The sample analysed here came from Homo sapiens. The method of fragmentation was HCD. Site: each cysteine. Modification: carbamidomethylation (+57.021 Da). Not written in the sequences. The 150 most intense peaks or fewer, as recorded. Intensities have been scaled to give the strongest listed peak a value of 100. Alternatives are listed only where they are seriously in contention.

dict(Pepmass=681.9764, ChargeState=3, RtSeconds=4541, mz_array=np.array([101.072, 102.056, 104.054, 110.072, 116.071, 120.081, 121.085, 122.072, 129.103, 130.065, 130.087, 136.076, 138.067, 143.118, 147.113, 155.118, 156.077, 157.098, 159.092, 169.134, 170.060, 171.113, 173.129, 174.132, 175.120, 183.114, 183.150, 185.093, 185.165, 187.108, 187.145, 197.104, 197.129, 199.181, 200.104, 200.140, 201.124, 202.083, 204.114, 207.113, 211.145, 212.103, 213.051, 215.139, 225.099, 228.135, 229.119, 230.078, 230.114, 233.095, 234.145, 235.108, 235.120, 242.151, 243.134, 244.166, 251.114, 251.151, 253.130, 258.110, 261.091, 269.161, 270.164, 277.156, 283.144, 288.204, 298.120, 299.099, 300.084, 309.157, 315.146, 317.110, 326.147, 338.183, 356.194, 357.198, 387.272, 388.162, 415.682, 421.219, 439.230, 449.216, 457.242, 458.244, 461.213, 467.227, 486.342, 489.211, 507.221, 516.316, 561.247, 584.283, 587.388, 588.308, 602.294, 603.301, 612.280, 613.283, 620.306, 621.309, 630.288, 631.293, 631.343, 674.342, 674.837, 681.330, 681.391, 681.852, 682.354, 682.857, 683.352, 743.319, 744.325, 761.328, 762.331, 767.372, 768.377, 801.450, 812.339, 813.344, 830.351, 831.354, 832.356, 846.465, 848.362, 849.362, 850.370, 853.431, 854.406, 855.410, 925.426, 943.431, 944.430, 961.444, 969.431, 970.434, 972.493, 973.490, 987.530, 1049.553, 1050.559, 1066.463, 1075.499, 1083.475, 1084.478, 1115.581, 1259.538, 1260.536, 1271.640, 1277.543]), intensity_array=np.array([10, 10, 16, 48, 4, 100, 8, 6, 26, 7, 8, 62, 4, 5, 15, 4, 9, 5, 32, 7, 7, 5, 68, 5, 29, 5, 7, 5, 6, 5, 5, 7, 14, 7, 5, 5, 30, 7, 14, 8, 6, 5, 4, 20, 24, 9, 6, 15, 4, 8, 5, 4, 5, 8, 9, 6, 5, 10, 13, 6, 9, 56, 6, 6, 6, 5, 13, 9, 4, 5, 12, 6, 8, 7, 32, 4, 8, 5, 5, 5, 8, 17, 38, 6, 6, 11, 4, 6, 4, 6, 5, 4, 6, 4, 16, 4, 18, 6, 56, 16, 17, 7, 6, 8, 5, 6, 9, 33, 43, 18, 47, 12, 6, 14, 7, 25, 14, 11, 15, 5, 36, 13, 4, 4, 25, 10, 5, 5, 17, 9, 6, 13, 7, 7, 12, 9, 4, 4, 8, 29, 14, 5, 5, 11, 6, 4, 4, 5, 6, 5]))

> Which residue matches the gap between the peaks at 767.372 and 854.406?
Subtraction gives 87.034, which matches the residue mass of serine (S) (87.032).

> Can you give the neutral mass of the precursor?
2042.907 Da [(m/z − 1.00728) × 3].

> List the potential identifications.
ELSHYMSINDSFYTSHL (secure, 99%)

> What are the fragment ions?
a1 (102.06), imm. M (104.05), imm. H (110.07), imm. F (120.08), imm. F isotope (121.09), imm. Y (136.08), internal LS-CO (173.13), internal LS-CO isotope (174.13), internal LS-H2O (183.11), internal SH-CO (197.10), internal IN-CO (200.14), internal LS (201.12), internal ND-CO (202.08), internal SF-CO (207.11), a2 (215.14), internal SH (225.10), internal IN (228.14), internal ND (230.08), internal SF (235.11), b2 (243.13), y2-H2O (251.15), y2 (269.16), y2 isotope (270.16), internal NDS-H2O (299.10), internal NDS (317.11), internal TSH (326.15), y3-H2O (338.18), y3 (356.19), y3 isotope (357.20), internal SHY (388.16), b7-H2O++ (415.68), y4-H2O (439.23), b4-H2O (449.22), y4 (457.24), y4 isotope (458.24), b4 (467.23), internal YTSH (489.21), y5-H2O (602.29), y5-H2O isotope (603.30), b5-H2O (612.28), b5-H2O isotope (613.28), y5 (620.31), y5 isotope (621.31), b5 (630.29), b5 isotope (631.29), b6-H2O (743.32), b6-H2O isotope (744.33), b6 (761.33), b6 isotope (762.33), y6 (767.37), y6 isotope (768.38), b7-H2O (830.35), b7-H2O isotope (831.35), b7-H2O 2nd isotope (832.36), b7 (848.36), b7 isotope (849.36), b7 2nd isotope (850.37), y7 (854.41), y7 isotope (855.41), b8-H2O (943.43), b8-H2O isotope (944.43), b8 (961.44), y8 (969.43), y8 isotope (970.43), b9 (1075.50), y9 (1083.48), y9 isotope (1084.48), b11-H2O (1259.54), b11-H2O isotope (1260.54), b11 (1277.54)

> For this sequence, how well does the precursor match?
Computed m/z 681.9754, giving +1.5 ppm error.

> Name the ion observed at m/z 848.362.
Ion: b7. m/z: 848.362. Corresponds to the first 7 residues (ELSHYMS), charge 1+.